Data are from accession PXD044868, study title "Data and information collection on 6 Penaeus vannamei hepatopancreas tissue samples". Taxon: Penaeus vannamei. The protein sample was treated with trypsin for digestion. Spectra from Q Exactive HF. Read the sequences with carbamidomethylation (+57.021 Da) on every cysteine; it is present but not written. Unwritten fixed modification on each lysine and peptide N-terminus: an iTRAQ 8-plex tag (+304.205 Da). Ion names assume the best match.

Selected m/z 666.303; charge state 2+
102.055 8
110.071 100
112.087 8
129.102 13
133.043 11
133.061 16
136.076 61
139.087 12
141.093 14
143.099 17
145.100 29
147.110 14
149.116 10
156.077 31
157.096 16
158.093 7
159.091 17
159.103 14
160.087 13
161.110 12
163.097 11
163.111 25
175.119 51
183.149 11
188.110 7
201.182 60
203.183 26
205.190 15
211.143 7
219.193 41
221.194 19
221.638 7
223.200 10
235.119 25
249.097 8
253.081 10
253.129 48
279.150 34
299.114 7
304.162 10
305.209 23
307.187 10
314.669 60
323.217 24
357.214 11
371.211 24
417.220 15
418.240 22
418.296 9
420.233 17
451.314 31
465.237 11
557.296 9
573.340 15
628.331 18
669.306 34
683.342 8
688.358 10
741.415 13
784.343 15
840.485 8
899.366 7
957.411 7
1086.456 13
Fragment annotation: E immonium 102.055 | C(cam) immonium 133.043 | y1 133.061 | intact tag 305.209 | b1 465.237 | b3 683.342 | b6 957.411 | b7 1086.456
Proposed peptides:
  CFAGGCELN, 60%